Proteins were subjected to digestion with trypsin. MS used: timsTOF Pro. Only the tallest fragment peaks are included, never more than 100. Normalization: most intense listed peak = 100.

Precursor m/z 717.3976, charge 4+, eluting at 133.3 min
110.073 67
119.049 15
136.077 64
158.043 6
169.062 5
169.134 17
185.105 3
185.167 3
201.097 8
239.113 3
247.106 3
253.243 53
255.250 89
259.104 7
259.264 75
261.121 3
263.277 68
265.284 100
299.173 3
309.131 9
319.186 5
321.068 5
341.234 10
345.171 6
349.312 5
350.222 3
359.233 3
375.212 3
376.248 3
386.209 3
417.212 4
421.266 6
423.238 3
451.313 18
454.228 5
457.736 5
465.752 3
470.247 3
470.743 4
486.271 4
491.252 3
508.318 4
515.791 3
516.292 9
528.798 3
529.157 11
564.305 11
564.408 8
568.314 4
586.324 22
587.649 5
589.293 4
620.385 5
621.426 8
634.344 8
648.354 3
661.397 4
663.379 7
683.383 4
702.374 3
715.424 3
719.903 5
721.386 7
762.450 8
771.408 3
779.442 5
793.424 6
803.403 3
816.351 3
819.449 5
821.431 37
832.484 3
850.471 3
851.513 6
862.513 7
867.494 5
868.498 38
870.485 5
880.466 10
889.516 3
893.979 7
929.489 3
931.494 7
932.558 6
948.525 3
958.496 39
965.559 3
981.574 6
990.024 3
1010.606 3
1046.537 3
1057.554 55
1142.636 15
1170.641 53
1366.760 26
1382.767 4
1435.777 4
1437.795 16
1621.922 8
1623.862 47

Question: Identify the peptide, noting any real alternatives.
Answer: {"(tmtpro)-SGDGVTHVIPVAEGYVIGSC(cam)IK(tmtpro)": "99%"}

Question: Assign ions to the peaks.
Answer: 451.313 (y1), 564.408 (y2), 868.498 (y5), 981.574 (y6), 564.305 (b3), 821.431 (b6), 958.496 (b7), 1057.554 (b8), 1170.641 (b9), 634.344 (b10(2+)), 1366.760 (b11), 1437.795 (b12), 1623.862 (b14), 893.979 (b15(2+)), 850.471 (y5-H2O), 702.374 (b5-H2O), 470.743 (b7-H2O(2+)), 421.266 (a2), 454.228 (internal PVAEG), 110.073 (imm(H)), 136.077 (imm(Y))